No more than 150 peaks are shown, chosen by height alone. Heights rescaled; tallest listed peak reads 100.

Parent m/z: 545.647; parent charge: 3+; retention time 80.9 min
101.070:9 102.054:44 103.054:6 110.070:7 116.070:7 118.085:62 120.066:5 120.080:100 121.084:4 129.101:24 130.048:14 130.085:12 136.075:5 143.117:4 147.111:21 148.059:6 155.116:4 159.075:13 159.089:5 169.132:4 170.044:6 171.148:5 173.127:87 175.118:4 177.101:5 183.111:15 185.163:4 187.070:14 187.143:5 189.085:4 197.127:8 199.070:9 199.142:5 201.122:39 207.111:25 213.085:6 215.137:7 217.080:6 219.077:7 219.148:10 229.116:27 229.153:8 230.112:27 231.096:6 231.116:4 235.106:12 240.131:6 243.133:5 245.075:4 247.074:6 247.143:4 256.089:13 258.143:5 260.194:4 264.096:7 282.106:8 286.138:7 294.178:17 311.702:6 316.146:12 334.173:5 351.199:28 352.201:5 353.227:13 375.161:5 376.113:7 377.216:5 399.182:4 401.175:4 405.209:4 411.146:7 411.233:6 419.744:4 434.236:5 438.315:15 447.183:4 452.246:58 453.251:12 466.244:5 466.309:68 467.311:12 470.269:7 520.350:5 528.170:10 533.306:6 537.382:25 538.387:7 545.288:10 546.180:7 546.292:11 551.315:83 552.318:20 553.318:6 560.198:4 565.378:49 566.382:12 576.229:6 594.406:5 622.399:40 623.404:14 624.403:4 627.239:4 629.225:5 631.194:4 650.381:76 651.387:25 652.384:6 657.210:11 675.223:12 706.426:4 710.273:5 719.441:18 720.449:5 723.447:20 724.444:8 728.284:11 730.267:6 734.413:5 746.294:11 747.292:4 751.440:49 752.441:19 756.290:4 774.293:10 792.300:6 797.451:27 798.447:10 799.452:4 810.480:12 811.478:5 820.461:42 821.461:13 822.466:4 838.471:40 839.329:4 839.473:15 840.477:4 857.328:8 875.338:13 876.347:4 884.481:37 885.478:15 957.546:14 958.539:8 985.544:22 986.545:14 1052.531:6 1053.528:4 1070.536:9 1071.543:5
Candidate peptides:
1) RPVLVGESFVVTGFK, firm, 99%
Modified residues: none
Calculated monoisotopic mass: 1633.9192 Da
Explained intensity: 72%
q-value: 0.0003
Protein: Arsenate reductase family protein (GXM18_05625, A0ABX6J873)
Stretches of unproven order: R1-V3
Identified fragments:
- y1, 147.111
- y2, 294.178
- y3, 351.199
- y4, 452.246
- y5, 551.315
- y6, 650.381
- y7, 797.451
- y8, 884.481
- y10, 1070.536
- b3, 353.227
- b4, 466.309
- b5, 565.378
- b6, 622.399
- b6(2+), 311.702
- b7, 751.440
- b8, 838.471
- b9, 985.544
- y1-H2O, 129.101
- y1-NH3, 130.085
- y3-NH3, 334.173
- y4-H2O, 434.236
- y5-H2O, 533.306
- y10-H2O, 1052.531
- b7-NH3, 734.413
- b8-H2O, 820.461
- a4, 438.315
- a5, 537.382
- a6, 594.406
- a7, 723.447
- a8, 810.480
- a9, 957.546
- int(TG), 159.075
- int(PV-CO), 169.132
- int(VV-CO), 171.148
- int(VT-CO), 173.127
- int(VT-H2O), 183.111
- int(GE), 187.070
- int(ES-CO), 189.085
- int(PV), 197.127
- int(ES-H2O), 199.070
- int(VV), 199.142
- int(VT), 201.122
- int(SF-CO), 207.111
- int(ES), 217.080
- int(FV-CO), 219.148
- int(SF), 235.106
- int(VTG-H2O), 240.131
- int(FV), 247.143
- int(VTG), 258.143
- int(VGE), 286.138
- int(VTGF), 405.209
- imm E, 102.054
- imm F, 120.080
- imm F+i, 121.084
- y3+i, 352.201
- y4+i, 453.251
- b4+i, 467.311
- a5+i, 538.387
- y5+i, 552.318
- y5+2i, 553.318
- b5+i, 566.382
- b6+i, 623.404
- b6+2i, 624.403
- y6+i, 651.387
- a7+i, 724.444
- b7+i, 752.441
- y7+i, 798.447
- y7+2i, 799.452
- a8+i, 811.478
- b8-H2O+i, 821.461
- b8-H2O+2i, 822.466
- b8+i, 839.473
- b8+2i, 840.477
- y8+i, 885.478
- b9+i, 986.545
- y10-H2O+i, 1053.528
- y10+i, 1071.543

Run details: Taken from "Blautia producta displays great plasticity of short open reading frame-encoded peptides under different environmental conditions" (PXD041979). organism=Blautia producta ATCC 27340 = DSM 2950. Conditions of this sample: strain: DSM 2950; genome: CP039126; material: cells; time: exponential phase; medium: YCFA; extract: low-molecular-weight fraction, basic depletion (ACN/TEAB). The digest was prepared with trypsin. Ion dissociation was performed by HCD.